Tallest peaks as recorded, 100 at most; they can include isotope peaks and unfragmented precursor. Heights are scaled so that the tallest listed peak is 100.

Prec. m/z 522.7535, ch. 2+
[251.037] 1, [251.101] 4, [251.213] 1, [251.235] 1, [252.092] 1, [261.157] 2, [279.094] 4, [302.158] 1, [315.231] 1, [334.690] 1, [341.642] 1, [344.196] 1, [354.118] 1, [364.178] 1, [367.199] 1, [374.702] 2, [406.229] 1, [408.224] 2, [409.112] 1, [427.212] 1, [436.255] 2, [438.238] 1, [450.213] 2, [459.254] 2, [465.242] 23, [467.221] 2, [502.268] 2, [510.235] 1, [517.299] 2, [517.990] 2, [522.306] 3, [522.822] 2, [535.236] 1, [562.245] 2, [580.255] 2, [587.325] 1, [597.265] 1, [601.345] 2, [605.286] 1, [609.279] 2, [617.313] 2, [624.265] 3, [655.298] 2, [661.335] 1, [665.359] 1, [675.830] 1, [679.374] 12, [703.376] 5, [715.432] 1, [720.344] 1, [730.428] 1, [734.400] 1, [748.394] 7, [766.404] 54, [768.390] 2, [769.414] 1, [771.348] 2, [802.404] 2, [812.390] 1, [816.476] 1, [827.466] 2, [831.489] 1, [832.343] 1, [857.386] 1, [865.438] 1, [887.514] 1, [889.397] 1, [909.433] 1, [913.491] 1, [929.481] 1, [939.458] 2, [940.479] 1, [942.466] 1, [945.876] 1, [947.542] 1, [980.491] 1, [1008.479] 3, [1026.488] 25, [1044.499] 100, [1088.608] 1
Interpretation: DYSK(hib)GFGGK
Est. probability: 90%
Mass error: +0.1 ppm; Bond coverage: 6 of 8; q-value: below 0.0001; From protein: Src substrate cortactin (Cttn, Q60598); Species: Mus musculus; Residues whose order the peaks leave open: G7-K9
Ion assignments:
251.101  a2
261.157  y3
279.094  b2
374.702  y7-H2O^2
408.224  y4
465.242  y5
562.245  b4-H2O
580.255  b4
679.374  y6
748.394  y7-H2O
766.404  y7
929.481  y8
1044.499  precursor

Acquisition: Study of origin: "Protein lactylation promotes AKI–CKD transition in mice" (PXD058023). Organism(s): Mus musculus. Conditions of this sample: material: kidney. Protease: trypsin. Instrument of acquisition: timsTOF Pro. Peaks come from MaxQuant's processed lists, in which most multiply charged fragments are given as 1+.